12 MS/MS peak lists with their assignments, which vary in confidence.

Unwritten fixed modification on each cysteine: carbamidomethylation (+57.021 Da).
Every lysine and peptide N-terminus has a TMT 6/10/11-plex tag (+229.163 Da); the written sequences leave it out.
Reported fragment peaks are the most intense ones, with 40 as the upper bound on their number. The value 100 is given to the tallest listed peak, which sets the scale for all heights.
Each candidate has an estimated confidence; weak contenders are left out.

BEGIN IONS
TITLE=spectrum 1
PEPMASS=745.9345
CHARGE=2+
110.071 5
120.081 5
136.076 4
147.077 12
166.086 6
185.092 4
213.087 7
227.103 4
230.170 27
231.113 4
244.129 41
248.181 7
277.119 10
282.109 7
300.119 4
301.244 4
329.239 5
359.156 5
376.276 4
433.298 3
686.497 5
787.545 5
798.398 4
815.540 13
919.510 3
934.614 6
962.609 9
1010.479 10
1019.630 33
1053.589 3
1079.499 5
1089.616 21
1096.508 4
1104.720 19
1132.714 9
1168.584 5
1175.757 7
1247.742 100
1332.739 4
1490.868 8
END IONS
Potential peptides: {"VKEFGIDPQ": "almost certain, 99%"}
Mods: only the fixed ones; Error: -0.1 ppm; Intensity explained: 75%; Observed mass: 1489.854 Da; Peptide ends: one end was not made by the enzyme
Annotated peaks: y1 at 147.077; y2 at 244.129; y3 at 359.156; b1 at 329.239; b2 at 686.497; b3 at 815.540; b4 at 962.609; b5 at 1019.630; b6 at 1132.714; b7 at 1247.742; y2-NH3 at 227.103; a1 at 301.244; a3 at 787.545; a4 at 934.614; a6 at 1104.720; precursor at 1490.868; int DP-CO at 185.092; int DP at 213.087; int EF at 277.119; imm. F at 120.081; cleaved tag at 230.170

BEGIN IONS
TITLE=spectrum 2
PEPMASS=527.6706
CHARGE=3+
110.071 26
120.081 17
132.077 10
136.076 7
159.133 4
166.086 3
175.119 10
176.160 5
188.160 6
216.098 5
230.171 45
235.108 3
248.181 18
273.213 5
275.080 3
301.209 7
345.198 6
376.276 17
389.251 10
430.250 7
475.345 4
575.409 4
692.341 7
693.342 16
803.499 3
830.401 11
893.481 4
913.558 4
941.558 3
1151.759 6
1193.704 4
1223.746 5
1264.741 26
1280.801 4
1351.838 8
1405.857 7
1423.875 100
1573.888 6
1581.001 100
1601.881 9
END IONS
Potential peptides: {"AEFGTLKK": "about even, 45%", "none of these": "about even, 55%"}
Observed mass: 1579.990 Da
Annotated peaks: y1 at 376.276; y6 at 1151.759; y7 at 1280.801; b1 at 301.209; b2 at 430.250; a1 at 273.213; precursor at 1581.001; imm. F at 120.081; cleaved tag at 230.171

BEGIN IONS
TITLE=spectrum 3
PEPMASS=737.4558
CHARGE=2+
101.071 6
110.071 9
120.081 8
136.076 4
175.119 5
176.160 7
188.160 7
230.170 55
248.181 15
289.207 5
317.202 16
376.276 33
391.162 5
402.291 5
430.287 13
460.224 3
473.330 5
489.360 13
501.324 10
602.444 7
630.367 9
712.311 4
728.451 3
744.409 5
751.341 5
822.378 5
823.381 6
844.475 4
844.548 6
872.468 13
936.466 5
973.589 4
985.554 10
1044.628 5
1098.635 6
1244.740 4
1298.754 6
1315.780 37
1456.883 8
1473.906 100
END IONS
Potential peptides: {"SLAENQLLK": "almost certain, 99%"}
Mods: only the fixed ones; Error: +0.2 ppm; Intensity explained: 70%; Observed mass: 1472.897 Da; Peptide ends: one end was not made by the enzyme
Annotated peaks: y1 at 376.276; y2 at 489.360; y3 at 602.444; y5 at 844.548; y6 at 973.589; y7 at 1044.628; b1 at 317.202; b2 at 430.287; b3 at 501.324; b4 at 630.367; b5 at 744.409; b6 at 872.468; b7 at 985.554; b8 at 1098.635; a1 at 289.207; a2 at 402.291; a3 at 473.330; a6 at 844.475; precursor-H2O++ at 728.451; precursor at 1473.906; imm. Q at 101.071; cleaved tag at 230.170

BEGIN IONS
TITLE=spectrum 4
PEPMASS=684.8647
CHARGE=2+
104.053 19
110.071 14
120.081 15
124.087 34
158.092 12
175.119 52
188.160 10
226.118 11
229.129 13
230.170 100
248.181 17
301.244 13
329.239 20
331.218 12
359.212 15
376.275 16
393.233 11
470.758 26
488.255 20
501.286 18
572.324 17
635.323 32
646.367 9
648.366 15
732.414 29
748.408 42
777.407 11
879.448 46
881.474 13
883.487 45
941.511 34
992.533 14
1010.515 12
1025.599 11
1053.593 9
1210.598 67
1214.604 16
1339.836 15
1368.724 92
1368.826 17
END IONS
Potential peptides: {"EEFIMLMAR": "almost certain, 99%"}
Mods: only the fixed ones; Error: +0.3 ppm; Intensity explained: 51%; Observed mass: 1367.715 Da; Peptide ends: one end was not made by the enzyme
Annotated peaks: y1 at 175.119; y7 at 881.474; y8 at 1010.515; b1 at 359.212; b2 at 488.255; b3 at 635.323; b4 at 748.408; b5 at 879.448; b6 at 992.533; y1-NH3 at 158.092; y2-NH3 at 229.129; a1 at 331.218; precursor at 1368.724; imm. M at 104.053; imm. F at 120.081; cleaved tag at 230.170

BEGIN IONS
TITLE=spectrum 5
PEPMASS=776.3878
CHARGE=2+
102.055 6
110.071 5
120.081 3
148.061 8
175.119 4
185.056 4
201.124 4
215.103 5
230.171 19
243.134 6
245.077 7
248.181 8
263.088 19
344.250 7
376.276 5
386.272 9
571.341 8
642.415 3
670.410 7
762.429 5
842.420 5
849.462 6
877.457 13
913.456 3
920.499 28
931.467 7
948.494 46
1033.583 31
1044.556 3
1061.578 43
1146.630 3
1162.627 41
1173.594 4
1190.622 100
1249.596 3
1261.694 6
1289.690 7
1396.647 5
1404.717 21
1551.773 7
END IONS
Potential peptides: {"RPCFSALEVDE": "almost certain, 99%"}
Mods: only the fixed ones; Error: +0.6 ppm; Intensity explained: 85%; Observed mass: 1550.761 Da; Peptide ends: one end was not made by the enzyme
Annotated peaks: y1 at 148.061; y2 at 263.088; b1 at 386.272; b5 at 877.457; b6 at 948.494; b7 at 1061.578; b8 at 1190.622; b9 at 1289.690; b10 at 1404.717; y2-H2O at 245.077; b6-NH3 at 931.467; b7-NH3 at 1044.556; b8-NH3 at 1173.594; a5 at 849.462; a6 at 920.499; a7 at 1033.583; a8 at 1162.627; a9 at 1261.694; precursor at 1551.773; int VD at 215.103; int LE at 243.134; imm. E at 102.055; imm. F at 120.081; cleaved tag at 230.171

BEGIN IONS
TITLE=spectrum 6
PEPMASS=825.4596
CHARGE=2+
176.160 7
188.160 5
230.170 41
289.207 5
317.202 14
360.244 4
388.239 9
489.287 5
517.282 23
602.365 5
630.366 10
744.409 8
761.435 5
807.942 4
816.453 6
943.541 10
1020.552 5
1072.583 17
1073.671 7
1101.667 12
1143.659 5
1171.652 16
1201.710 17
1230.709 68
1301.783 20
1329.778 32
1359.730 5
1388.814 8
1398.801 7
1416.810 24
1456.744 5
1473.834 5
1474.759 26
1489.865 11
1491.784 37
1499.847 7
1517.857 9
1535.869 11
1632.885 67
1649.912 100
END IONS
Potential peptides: {"SAELNKEVSTN": "almost certain, 99%"}
Mods: only the fixed ones; Error: +0.5 ppm; Intensity explained: 64%; Observed mass: 1648.905 Da; Peptide ends: one end was not made by the enzyme
Annotated peaks: y7 at 1020.552; b1 at 317.202; b2 at 388.239; b3 at 517.282; b4 at 630.366; b5 at 744.409; b6 at 1101.667; b7 at 1230.709; b8 at 1329.778; b9 at 1416.810; b10 at 1517.857; b9-H2O at 1398.801; b10-H2O at 1499.847; a1 at 289.207; a2 at 360.244; a3 at 489.287; a6 at 1073.671; a8 at 1301.783; a9 at 1388.814; a10 at 1489.865; precursor-H2O++ at 816.453; precursor at 1649.912; cleaved tag at 230.170

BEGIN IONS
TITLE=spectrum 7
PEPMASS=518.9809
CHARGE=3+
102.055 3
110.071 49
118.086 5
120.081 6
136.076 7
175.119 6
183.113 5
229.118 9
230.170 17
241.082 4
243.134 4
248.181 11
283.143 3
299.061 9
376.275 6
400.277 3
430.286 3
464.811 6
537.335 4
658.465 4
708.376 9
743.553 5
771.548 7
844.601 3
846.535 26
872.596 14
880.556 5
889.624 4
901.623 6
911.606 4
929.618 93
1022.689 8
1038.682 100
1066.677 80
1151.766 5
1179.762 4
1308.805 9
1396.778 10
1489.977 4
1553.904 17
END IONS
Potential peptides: {"KALTGHLEEV": "almost certain, 99%"}
Mods: only the fixed ones; Error: +1.7 ppm; Intensity explained: 73%; Observed mass: 1553.921 Da; Peptide ends: one end was not made by the enzyme
Annotated peaks: y1 at 118.086; b2 at 658.465; b3 at 771.548; b4 at 872.596; b5 at 929.618; b6 at 1066.677; b7 at 1179.762; b8 at 1308.805; y2-H2O at 229.118; b5-H2O at 911.606; a3 at 743.553; a4 at 844.601; a5 at 901.623; a6 at 1038.682; a7 at 1151.766; int LE at 243.134; imm. E at 102.055; imm. H at 110.071; cleaved tag at 230.170

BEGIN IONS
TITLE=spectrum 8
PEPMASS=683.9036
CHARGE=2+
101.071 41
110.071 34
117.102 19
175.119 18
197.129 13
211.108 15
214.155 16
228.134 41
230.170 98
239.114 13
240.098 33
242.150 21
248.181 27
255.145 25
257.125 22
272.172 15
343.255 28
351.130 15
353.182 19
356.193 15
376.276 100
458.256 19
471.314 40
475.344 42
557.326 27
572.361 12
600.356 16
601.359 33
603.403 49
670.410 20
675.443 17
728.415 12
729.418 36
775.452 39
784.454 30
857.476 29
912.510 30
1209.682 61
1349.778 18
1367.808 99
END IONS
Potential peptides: {"NNVINPTLPR": "highly likely, 90%"}
Mods: only the fixed ones; Error: -0.4 ppm; Intensity explained: 20%; Observed mass: 1365.793 Da; Peptide ends: one end was not made by the enzyme
Annotated peaks: y1 at 175.119; y2 at 272.172; b2 at 458.256; b3 at 557.326; b4 at 670.410; b5 at 784.454; y2-NH3 at 255.145; cleaved tag at 230.170

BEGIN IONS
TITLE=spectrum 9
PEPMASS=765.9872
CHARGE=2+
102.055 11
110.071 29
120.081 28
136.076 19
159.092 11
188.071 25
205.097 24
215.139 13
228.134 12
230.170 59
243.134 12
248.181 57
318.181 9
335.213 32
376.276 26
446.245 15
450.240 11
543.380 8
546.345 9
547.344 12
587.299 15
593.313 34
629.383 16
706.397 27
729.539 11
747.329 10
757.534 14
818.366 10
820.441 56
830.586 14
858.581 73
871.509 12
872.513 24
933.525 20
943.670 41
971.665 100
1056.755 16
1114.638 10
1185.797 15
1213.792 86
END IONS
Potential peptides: {"KGLTLIELW": "almost certain, 98%"}
Mods: only the fixed ones; Error: +0.8 ppm; Intensity explained: 46%; Observed mass: 1529.960 Da; Peptide ends: one end was not made by the enzyme
Annotated peaks: y1 at 205.097; y2 at 318.181; b3 at 757.534; b4 at 858.581; b5 at 971.665; b7 at 1213.792; a3 at 729.539; a4 at 830.586; a5 at 943.670; a7 at 1185.797; imm. E at 102.055; imm. W at 159.092; cleaved tag at 230.170

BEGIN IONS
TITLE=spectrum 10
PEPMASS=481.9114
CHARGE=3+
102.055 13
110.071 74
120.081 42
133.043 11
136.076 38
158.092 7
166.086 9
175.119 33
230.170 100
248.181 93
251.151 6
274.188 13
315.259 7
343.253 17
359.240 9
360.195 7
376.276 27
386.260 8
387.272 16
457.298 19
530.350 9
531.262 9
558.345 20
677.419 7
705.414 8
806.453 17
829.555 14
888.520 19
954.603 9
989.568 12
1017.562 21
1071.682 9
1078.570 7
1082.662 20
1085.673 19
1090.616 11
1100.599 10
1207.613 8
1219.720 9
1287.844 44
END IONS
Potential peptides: {"ADDKETCF": "more likely than not, 75%", "none of these": "less likely, 25%"}
Observed mass: 1442.712 Da
Annotated peaks: y1 at 166.086; b3 at 531.262; b4 at 888.520; b5 at 1017.562; b6-H2O at 1100.599; a5 at 989.568; imm. E at 102.055; imm. F at 120.081; imm. C(cam) at 133.043; cleaved tag at 230.170

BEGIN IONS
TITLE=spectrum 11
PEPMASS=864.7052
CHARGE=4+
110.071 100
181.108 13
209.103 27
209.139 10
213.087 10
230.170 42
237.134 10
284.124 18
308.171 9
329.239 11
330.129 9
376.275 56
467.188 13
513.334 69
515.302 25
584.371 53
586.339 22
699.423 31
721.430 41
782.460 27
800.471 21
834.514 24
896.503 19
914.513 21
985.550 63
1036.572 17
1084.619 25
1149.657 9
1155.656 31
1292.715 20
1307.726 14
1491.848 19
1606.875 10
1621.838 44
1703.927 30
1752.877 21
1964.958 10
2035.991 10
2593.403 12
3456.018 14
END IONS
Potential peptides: {"VADALTNAVAHVDDMPN[+0.9840]ALSALSDLHAHK": "almost certain, 99%"}
Mods: deamidation on N17; Error: -0.1 ppm; Intensity explained: 97%; Observed mass: 3454.792 Da
Annotated peaks: y1 at 376.275; y2 at 513.334; y3 at 584.371; y4 at 721.430; y5 at 834.514; y7 at 1036.572; y8 at 1149.657; y10 at 1307.726; y12 at 1491.848; y13 at 1606.875; y14 at 1703.927; b1 at 329.239; b3 at 515.302; b4 at 586.339; b5 at 699.423; b6 at 800.471; b7 at 914.513; b8 at 985.550; b9 at 1084.619; b10 at 1155.656; b11 at 1292.715; b14 at 1621.838; b15 at 1752.877; b17 at 1964.958; b18 at 2035.991; b6-H2O at 782.460; b7-H2O at 896.503; int AH-CO at 181.108; int AH at 209.103; int HV-CO at 209.139; int PN[+0.9840] at 213.087; int HV at 237.134; int PN[+0.9840]A at 284.124; int VAH at 308.171; int VDD at 330.129; int HVDD at 467.188; imm. H at 110.071; cleaved tag at 230.170

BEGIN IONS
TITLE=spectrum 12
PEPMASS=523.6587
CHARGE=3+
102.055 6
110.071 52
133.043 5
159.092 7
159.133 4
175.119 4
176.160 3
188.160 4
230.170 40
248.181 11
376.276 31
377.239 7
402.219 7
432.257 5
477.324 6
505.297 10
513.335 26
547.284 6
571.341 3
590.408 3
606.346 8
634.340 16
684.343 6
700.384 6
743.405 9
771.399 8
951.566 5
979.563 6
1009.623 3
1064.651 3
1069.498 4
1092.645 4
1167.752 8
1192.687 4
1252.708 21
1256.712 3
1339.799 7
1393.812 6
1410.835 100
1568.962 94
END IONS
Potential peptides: {"GDKGYLTK": "highly likely, 85%", "none of these": "less likely, 15%"}
Mods: only the fixed ones; Error: +0.0 ppm; Intensity explained: 38%; Observed mass: 1567.954 Da; Peptide ends: one end was not made by the enzyme
Annotated peaks: y1 at 376.276; y2 at 477.324; y3 at 590.408; y4++ at 377.239; y6 at 1167.752; b2 at 402.219; b5 at 979.563; b6 at 1092.645; a5 at 951.566; a6 at 1064.651; precursor at 1568.962; cleaved tag at 230.170

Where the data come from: Sample: Homo sapiens. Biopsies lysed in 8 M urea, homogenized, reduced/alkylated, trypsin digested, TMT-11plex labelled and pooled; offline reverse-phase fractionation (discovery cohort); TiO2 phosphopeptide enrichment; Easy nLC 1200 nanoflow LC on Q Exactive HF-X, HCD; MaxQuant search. Protein digestion was performed with trypsin. Acquired on Q Exactive HF-X. Fragments with a clear isotope pattern were recalculated as singly charged ions.